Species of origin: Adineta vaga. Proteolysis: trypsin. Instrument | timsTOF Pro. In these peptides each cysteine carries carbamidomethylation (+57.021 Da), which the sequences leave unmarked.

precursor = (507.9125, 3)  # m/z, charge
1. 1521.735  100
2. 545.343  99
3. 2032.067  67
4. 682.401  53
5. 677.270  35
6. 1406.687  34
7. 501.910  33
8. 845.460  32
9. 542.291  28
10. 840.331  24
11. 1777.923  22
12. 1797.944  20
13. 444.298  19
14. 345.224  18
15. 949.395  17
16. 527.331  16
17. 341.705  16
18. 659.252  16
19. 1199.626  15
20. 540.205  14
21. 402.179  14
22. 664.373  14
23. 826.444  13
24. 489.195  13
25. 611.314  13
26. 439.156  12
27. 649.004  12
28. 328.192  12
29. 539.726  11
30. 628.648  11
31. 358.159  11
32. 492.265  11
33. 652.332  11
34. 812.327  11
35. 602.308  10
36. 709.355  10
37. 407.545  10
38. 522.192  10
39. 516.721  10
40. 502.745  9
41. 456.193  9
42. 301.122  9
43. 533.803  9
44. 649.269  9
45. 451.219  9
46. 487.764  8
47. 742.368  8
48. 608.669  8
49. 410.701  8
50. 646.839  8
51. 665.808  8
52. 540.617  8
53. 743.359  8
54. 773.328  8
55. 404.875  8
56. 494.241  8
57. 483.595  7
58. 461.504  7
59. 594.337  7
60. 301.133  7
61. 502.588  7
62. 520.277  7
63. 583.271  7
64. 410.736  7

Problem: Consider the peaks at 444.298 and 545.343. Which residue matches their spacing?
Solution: The residue matching the gap of 101.045 is threonine (T), residue mass 101.048.

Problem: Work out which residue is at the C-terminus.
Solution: R, that is, arginine.

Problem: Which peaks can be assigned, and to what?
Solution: y5 at 545.343, y6 at 682.401, b6 at 677.270, y12 at 1406.687, prec-H2O^3 at 501.910, y7 at 845.460, y9^2 at 542.291, b7 at 840.331, y4 at 444.298, y3 at 345.224, y5-H2O at 527.331, y6^2 at 341.705, b6-H2O at 659.252, b5 at 540.205, int(THY) at 402.179, b8^2 at 489.195, b4 at 439.156, y3-NH3 at 328.192, b9^2 at 539.726, y10-NH3^2 at 602.308, b5-H2O at 522.192, a6 at 649.269, int(HY) at 301.133

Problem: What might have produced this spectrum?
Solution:
1. DDAHTHYHTVIGR (prob. 99%)

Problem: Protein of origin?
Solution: Uncharacterized protein (EDS130_LOCUS16567, A0A814QC86, Adineta ricciae), residues 239 to 251; number of other genes with the same peptide: 1.

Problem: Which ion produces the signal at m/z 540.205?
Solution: The m/z 540.205 peak is b5, meaning the first 5 residues (DDAHT), charge 1+.

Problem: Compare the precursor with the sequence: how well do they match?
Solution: The m/z should be 507.9113 in theory, so the error is +2.4 ppm.

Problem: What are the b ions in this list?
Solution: b4, b5, b6, b7, b8 and b9.